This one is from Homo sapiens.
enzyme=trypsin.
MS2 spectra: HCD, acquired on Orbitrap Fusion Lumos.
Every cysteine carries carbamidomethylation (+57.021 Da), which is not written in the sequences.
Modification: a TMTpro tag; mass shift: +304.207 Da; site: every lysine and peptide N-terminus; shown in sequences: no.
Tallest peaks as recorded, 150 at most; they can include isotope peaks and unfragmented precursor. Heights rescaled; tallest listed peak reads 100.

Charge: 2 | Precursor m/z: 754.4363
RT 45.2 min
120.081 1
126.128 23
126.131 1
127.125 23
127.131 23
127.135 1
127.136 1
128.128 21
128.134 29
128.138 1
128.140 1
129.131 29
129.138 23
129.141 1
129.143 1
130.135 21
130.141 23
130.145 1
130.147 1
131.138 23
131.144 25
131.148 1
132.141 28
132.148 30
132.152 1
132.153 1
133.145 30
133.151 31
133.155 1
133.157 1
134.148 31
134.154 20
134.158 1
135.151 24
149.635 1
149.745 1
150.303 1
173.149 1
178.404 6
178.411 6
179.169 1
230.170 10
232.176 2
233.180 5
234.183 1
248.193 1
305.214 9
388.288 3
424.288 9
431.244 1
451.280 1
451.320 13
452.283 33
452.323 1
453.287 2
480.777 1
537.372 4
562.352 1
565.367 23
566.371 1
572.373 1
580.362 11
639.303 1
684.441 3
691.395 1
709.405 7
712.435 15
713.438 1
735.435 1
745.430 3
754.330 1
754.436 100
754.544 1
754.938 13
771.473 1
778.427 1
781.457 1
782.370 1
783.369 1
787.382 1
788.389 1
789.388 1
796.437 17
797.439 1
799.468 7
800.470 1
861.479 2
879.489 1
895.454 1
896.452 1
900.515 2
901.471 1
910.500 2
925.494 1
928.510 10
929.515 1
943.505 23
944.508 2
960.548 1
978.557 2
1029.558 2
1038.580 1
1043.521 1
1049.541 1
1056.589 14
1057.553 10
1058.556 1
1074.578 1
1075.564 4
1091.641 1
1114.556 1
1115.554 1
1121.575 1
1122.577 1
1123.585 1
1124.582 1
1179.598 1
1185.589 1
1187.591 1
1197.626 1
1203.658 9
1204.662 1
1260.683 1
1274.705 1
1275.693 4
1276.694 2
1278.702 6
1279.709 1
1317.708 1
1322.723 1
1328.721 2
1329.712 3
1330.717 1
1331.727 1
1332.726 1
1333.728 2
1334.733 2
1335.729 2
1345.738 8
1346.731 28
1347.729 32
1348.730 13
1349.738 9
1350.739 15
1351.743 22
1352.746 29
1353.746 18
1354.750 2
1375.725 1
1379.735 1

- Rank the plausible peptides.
  - FIFSEEK (prob. 0.99)

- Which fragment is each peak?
  120.08	immonium F
126.13	reporter
126.13	reporter
127.13	reporter
127.13	reporter
127.14	reporter
127.14	reporter
128.13	reporter
128.13	reporter
128.14	reporter
128.14	reporter
129.13	reporter
129.14	reporter
129.14	reporter
129.14	reporter
130.14	reporter
130.14	reporter
130.15	reporter
130.15	reporter
131.14	reporter
131.14	reporter
131.15	reporter
132.14	reporter
132.15	reporter
132.15	reporter
132.15	reporter
133.15	reporter
133.15	reporter
133.16	reporter
133.16	reporter
134.15	reporter
134.15	reporter
134.16	reporter
135.15	reporter
305.21	cleaved tag
424.29	a1+
451.32	y1+
452.28	b1+
452.32	y1+ M+1
453.29	b1+ M+1
537.37	a2+
562.35	y2-H2O+
565.37	b2+
566.37	b2+ M+1
580.36	y2+
684.44	a3+
691.40	y3-H2O+
709.41	y3+
712.44	b3+
713.44	b3+ M+1
745.43	precursor-H2O++
754.44	precursor++
754.94	precursor++ M+1
771.47	a4+
778.43	y4-H2O+
781.46	b4-H2O+
796.44	y4+
797.44	y4+ M+1
799.47	b4+
800.47	b4+ M+1
900.52	a5+
910.50	b5-H2O+
925.49	y5-H2O+
928.51	b5+
929.52	b5+ M+1
943.51	y5+
944.51	y5+ M+1
1029.56	a6+
1038.58	y6-H2O+
1056.59	y6+
1057.55	b6+
1058.56	b6+ M+1

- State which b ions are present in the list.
  b1, b2, b3, b4, b5 and b6.

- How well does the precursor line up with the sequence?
  +0.1 ppm, based on a calculated m/z of 754.4362.

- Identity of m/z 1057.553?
  The ion observed at m/z 1057.553 is b6+. It represents the first 6 residues (FIFSEE), charge 1+.

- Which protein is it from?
  Nucleolar transcription factor 1 (UBTF, P17480), residues 415 to 421.